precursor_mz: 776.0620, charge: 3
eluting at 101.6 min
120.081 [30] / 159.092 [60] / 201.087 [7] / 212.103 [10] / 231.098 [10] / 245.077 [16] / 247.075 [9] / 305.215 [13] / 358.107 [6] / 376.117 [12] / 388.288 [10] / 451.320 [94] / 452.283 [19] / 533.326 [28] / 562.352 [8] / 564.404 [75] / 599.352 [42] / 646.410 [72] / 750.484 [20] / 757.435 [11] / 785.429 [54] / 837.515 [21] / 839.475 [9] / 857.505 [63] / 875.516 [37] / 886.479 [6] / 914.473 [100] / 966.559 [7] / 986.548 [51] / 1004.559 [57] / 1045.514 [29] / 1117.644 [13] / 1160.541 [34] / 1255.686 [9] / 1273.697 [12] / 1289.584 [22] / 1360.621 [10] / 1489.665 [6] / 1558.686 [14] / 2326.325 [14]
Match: (+304.21)-FFWEMDEAESWIK(+304.21)
Certainty: 0.99
PTMs: a TMTpro tag on the N-terminus and a TMTpro tag on K13; Molecular formula: C98[13C]14H158N18[15N]4O29S; Precursor mass error: +0.2 ppm; Backbone bonds with an ion: 12 of 12
Peak identities: Imm-F 120.081; Imm-W 159.092; internal-EA 201.087; internal-DE 245.077; internal-MD 247.075; tag ion 305.215; internal-EMD-18 358.107; internal-EMD 376.117; y1 451.320; b1 452.283; y2 564.404; b2 599.352; y3 750.484; a3 757.435; b3 785.429; y4 837.515; a4 886.479; b4 914.473; y5 966.559; b5 1045.514; b6 1160.541; b7 1289.584; b8 1360.621; b9 1489.665; b10-18 1558.686

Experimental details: Material from Rattus norvegicus was analysed. Conditions of this sample: material: hippocampus; time: aged (70 weeks old at start); tmt mix: ethanol gavage and water gavage rats; fraction: 7. The proteins had been digested by trypsin. Data were collected on Q Exactive HF.